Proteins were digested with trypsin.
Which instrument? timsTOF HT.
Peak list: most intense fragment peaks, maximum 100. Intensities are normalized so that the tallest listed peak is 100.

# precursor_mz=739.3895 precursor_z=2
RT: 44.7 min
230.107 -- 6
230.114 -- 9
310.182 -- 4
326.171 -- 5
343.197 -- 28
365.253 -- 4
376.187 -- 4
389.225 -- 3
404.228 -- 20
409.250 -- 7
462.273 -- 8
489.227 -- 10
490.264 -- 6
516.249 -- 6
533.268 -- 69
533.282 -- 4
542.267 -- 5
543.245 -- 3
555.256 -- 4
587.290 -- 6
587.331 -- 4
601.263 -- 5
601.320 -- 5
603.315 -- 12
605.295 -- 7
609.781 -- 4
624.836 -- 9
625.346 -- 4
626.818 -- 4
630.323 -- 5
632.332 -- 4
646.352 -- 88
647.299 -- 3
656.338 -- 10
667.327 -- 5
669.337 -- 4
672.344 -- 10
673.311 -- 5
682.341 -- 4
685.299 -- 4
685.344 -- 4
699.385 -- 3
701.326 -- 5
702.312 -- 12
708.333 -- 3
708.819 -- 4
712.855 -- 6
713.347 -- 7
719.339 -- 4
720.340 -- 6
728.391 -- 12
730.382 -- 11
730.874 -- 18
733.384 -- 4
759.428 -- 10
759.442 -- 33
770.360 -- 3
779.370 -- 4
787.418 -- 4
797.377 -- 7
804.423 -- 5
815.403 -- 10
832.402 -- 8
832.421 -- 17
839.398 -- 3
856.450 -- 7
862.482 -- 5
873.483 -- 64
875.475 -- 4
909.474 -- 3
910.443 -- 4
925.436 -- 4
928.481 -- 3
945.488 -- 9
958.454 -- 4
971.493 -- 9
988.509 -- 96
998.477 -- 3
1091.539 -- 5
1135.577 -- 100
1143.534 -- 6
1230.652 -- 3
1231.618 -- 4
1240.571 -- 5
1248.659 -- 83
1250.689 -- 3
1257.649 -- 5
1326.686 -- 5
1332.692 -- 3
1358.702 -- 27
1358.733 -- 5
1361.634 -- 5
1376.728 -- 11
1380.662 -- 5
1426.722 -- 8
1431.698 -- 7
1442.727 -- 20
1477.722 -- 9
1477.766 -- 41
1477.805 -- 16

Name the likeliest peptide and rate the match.
TQLFDNLIETQR
ID confidence: 99%

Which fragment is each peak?
230.11 → b2
326.17 → b3-NH3
343.20 → b3
376.19 → internal-LFD
404.23 → y3
462.27 → a4
490.26 → b4
516.25 → y4-NH3
533.27 → y4
587.29 → b5-H2O
605.30 → b5
624.84 → y10^2+
646.35 → y5
701.33 → b6-H2O
702.31 → b6-NH3
719.34 → b6
730.38 → parent-H2O^2+
730.87 → parent-NH3^2+
759.44 → y6
804.42 → a7
815.40 → b7-NH3
832.42 → b7
856.45 → y7-NH3
873.48 → y7
928.48 → b8-NH3
971.49 → y8-NH3
988.51 → y8
1135.58 → y9
1230.65 → y10-H2O
1231.62 → y10-NH3
1248.66 → y10
1358.70 → y11-H2O
1376.73 → y11
1477.77 → parent

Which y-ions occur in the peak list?
y3, y4, y5, y6, y7, y8, y9, y10 and y11.

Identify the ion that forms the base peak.
Ion y9 is the peak at m/z 1135.577: the last 9 residues (FDNLIETQR), charge 1+.